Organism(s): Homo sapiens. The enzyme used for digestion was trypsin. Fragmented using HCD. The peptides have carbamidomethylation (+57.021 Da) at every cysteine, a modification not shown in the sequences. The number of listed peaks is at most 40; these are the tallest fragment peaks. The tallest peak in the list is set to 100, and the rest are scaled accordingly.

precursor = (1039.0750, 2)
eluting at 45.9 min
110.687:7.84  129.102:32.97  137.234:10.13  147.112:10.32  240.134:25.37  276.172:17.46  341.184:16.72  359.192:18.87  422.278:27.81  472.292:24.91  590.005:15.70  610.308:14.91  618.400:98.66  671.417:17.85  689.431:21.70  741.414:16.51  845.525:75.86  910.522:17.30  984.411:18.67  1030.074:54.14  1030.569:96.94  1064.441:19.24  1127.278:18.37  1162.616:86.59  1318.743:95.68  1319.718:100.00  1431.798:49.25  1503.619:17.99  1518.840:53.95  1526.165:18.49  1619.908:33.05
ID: EKTVTSLGVMADGVAPVFKK
Assignment confidence: secure
Elemental formula: C93H157N23O28S
Calculated monoisotopic mass: 2076.1289 Da
Mass error: +3.1 ppm
Matched intensity: 76%
Cleavages seen: 11 of 19
Measured neutral mass: 2076.135 Da
Order not fixed by the main ion series: E1-T3, G8-V9, M10-D12, G13-V14, P16-V17, F18-K19
Matched peaks:
110.687:7.84 [?]  129.102:32.97 [y1-H2O+]  137.234:10.13 [?]  147.112:10.32 [y1+]  240.134:25.37 [b2-H2O+]  276.172:17.46 [int. FK]  341.184:16.72 [b3-H2O+]  359.192:18.87 [b3+]  422.278:27.81 [y3+]  472.292:24.91 [int. PVFK]  590.005:15.70 [?]  610.308:14.91 [?]  618.400:98.66 [y5+]  671.417:17.85 [?]  689.431:21.70 [y6+]  741.414:16.51 [b7-H2O+]  845.525:75.86 [y8+]  910.522:17.30 [?]  984.411:18.67 [?]  1030.074:54.14 [precursor-H2O++]  1030.569:96.94 [precursor-NH3++]  1064.441:19.24 [?]  1127.278:18.37 [?]  1162.616:86.59 [y11+]  1318.743:95.68 [y13+]  1319.718:100.00 [?]  1431.798:49.25 [y14+]  1503.619:17.99 [?]  1518.840:53.95 [y15+]  1526.165:18.49 [?]  1619.908:33.05 [y16+]